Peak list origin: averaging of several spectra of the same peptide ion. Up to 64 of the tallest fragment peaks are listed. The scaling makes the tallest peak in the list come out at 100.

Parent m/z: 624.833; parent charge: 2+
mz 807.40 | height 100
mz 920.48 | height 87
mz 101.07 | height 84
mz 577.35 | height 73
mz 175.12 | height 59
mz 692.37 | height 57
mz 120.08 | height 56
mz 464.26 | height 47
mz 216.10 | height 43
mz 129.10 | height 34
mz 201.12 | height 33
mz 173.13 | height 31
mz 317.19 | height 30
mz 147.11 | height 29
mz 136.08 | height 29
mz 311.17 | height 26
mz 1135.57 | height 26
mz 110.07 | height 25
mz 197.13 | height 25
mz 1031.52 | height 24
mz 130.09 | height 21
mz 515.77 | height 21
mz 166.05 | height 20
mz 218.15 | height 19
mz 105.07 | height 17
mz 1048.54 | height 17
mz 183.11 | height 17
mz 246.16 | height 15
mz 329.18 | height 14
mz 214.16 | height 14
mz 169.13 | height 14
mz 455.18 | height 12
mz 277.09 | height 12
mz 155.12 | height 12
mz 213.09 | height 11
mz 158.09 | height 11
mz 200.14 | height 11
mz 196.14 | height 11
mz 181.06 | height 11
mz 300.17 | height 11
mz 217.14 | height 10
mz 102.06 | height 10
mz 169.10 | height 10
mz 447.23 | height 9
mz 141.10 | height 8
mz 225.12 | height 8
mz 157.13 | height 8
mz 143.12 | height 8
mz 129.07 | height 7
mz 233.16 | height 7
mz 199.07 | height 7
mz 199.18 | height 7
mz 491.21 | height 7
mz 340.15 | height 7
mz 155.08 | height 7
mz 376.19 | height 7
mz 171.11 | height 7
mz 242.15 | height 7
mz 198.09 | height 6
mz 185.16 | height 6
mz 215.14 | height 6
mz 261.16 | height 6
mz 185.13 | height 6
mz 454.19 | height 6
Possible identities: {"LSQLDDLFAAR": 0.99}
Modifications: none | Chemical formula: C55H89N15O18 | Theoretical neutral mass: 1247.6510 Da | Intensity explained: 68% | Protein: Bifunctional aspartokinase/homoserine dehydrogenase 1 (thrA, P00561) | Position in protein: 722-732
Fragment annotation:
101.07 Q immonium
120.08 F immonium
158.09 y1-17
173.13 a2
175.12 y1
183.11 b2-18
198.09 int. SQ-18
201.12 b2
214.16 int. QL-28
216.10 int. SQ
233.16 int. LF-28
242.15 int. QL
246.16 y2
261.16 int. LF
300.17 y3-17
311.17 b3-18
317.19 y3
329.18 b3
376.19 int. DLF
447.23 y4-17
464.26 y4
491.21 int. DDLF
515.77 y9-18^2+
577.35 y5
692.37 y6
807.40 y7
920.48 y8
1031.52 y9-17
1048.54 y9
1135.57 y10

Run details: Origin (species): Escherichia coli. Fragmentation was done with HCD.